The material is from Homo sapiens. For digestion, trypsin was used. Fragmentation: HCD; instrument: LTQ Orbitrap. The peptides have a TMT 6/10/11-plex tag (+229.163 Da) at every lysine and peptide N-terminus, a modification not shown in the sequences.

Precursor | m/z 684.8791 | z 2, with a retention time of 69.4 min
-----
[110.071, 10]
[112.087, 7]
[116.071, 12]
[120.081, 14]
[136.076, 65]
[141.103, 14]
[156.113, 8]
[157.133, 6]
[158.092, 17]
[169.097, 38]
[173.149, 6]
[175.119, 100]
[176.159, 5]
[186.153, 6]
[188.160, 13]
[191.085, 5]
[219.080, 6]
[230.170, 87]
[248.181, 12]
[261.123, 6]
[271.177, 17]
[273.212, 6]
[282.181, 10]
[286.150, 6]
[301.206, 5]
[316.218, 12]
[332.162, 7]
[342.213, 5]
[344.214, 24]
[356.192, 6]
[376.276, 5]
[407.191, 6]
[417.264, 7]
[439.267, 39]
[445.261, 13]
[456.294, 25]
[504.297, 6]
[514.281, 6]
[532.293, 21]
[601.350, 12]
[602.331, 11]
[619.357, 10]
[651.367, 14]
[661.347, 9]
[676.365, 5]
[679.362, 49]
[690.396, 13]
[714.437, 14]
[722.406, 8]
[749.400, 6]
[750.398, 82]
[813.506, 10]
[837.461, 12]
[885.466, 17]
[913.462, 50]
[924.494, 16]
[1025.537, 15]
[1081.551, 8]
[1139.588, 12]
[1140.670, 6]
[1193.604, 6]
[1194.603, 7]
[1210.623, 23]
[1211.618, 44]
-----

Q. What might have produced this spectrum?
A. NTSFAYPAIR [confident, 99%]

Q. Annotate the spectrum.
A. {"Imm-R-NH3": 112.087, "Imm-F": 120.081, "Imm-Y": 136.076, "int PA-CO": 141.103, "y1-NH3": 158.092, "int PA": 169.097, "y1": 175.119, "tag ion": 230.170, "int YP": 261.123, "y2-NH3": 271.177, "int PAI": 282.181, "a1": 316.218, "int AYP": 332.162, "y3-NH3": 342.213, "b1": 344.214, "int TSFA": 407.191, "a2": 417.264, "y4-NH3": 439.267, "b2": 445.261, "y4": 456.294, "a3": 504.297, "b3-H2O": 514.281, "b3": 532.293, "y5-NH3": 602.331, "y5": 619.357, "a4": 651.367, "b4-H2O": 661.347, "precursor-NH3++": 676.365, "b4": 679.362, "y6": 690.396, "a5": 722.406, "b5": 750.398, "y7": 837.461, "a6": 885.466, "b6": 913.462, "y8": 924.494, "y9": 1025.537, "b8": 1081.551}